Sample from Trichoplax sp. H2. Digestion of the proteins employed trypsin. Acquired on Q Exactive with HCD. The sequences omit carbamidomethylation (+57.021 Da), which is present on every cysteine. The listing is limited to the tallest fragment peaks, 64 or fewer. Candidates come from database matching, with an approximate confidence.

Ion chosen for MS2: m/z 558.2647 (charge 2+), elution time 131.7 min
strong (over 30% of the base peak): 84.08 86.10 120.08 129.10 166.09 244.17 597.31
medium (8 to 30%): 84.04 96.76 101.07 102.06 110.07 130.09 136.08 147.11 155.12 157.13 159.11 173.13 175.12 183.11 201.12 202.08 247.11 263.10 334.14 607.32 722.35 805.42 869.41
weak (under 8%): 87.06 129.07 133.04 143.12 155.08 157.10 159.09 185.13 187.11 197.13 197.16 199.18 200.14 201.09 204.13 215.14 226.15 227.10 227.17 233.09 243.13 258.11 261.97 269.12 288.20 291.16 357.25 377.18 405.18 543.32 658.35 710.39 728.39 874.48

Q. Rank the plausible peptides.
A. VM(+15.99)FDTAM(+15.99)LR [0.98]

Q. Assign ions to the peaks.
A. 175.12 = y1+, 288.20 = y2+, 607.32 = y5+, 722.35 = y6+, 869.41 = y7+, 247.11 = b2+, 543.32 = y5-CH4SO+, 658.35 = y6-CH4SO+, 805.42 = y7-CH4SO+, 183.11 = b2-CH4SO+, 86.10 = imm. L/I, 120.08 = imm. F
Looks chimeric with: FDAAIPGNPGR, charge 2, m/z 557.79; its peaks: 263.10 = b2+, 334.14 = b3+, 405.18 = b4+, 597.31 = y6+, 710.39 = y7+